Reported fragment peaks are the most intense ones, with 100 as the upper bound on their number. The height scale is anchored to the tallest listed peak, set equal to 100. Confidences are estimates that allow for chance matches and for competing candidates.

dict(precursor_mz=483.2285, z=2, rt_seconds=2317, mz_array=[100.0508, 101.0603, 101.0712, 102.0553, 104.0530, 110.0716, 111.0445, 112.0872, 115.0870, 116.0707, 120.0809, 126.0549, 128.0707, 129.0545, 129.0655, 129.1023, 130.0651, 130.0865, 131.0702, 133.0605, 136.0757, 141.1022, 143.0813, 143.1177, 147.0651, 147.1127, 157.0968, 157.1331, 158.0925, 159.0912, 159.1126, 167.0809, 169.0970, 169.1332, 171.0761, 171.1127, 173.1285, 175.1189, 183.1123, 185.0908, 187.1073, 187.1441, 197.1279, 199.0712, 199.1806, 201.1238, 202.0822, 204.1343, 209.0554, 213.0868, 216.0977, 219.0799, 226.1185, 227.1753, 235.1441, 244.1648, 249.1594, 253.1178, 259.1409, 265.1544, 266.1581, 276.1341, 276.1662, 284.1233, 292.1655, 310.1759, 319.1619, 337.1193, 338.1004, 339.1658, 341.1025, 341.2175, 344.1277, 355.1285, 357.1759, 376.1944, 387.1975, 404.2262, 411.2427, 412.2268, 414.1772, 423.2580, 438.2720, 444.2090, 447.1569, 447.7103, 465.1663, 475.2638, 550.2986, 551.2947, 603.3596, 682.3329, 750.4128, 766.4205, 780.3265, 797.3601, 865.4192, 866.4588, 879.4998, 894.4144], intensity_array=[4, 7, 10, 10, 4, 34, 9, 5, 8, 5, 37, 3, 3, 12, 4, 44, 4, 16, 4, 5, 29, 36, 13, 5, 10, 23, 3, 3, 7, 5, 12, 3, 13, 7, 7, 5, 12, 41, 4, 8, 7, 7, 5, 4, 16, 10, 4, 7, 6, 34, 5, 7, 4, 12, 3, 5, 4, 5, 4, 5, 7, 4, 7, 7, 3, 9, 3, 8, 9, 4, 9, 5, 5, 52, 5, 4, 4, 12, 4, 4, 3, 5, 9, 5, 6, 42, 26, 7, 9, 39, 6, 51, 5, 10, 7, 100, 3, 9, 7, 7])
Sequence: APN[Deamidated]MFQTR
Conf.: secure
Calculated mass: 964.4437 Da | Mass error: -1.2 ppm | Explained intensity: 38% | Cleavages seen: 7 of 7 | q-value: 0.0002 | Protein match: Small ribosomal subunit protein eS1 (RpS3A, P55830) | Location: 35-42 | Species: Drosophila melanogaster | Measured neutral mass: 964.442 Da | Order not fixed by the main ion series: none
Labelled peaks:
mz,ion
175.1189,y1
276.1662,y2
404.2262,y3
551.2947,y4
682.3329,y5
797.3601,y6
894.4144,y7
447.7103,y7++
169.0970,b2
284.1233,b3
158.0925,y1-NH3
259.1409,y2-NH3
387.1975,y3-NH3
780.3265,y6-NH3
141.1022,a2
344.1277,internal PN[Deamidated]M
101.0712,imm Q
104.0530,imm M
112.0872,imm R-NH3
120.0809,imm F

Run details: The biological source of the sample is Drosophila melanogaster. Enzymatic digestion was performed using trypsin. Tandem mass spectra were obtained on Q Exactive by means of HCD fragmentation.